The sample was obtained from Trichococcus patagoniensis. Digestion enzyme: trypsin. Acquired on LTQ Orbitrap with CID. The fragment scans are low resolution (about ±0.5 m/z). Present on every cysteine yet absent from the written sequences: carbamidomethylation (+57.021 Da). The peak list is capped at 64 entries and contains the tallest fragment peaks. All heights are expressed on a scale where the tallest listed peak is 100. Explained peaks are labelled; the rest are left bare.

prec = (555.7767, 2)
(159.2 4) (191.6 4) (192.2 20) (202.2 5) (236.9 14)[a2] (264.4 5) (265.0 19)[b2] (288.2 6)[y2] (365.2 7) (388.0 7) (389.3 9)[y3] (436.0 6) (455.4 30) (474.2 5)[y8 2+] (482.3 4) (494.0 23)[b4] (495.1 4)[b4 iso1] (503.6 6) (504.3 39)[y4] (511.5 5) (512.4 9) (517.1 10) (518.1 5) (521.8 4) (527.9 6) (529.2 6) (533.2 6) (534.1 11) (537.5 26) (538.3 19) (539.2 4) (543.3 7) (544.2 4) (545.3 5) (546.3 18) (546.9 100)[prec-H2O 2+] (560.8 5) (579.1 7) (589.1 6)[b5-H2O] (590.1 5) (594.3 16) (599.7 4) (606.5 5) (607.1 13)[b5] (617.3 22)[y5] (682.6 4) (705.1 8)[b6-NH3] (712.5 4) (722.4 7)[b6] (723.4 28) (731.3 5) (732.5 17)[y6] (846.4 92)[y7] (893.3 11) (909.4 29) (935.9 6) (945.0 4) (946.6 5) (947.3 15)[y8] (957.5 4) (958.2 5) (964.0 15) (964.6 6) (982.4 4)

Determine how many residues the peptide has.
9 amino acid residues.

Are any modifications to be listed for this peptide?
No, none to report.

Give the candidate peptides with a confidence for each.
YTNDIDTLR, 0.99

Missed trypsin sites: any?
Count: 0.

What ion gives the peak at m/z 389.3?
The ion observed at m/z 389.3 is y3. It represents the last 3 residues (TLR), charge 1+.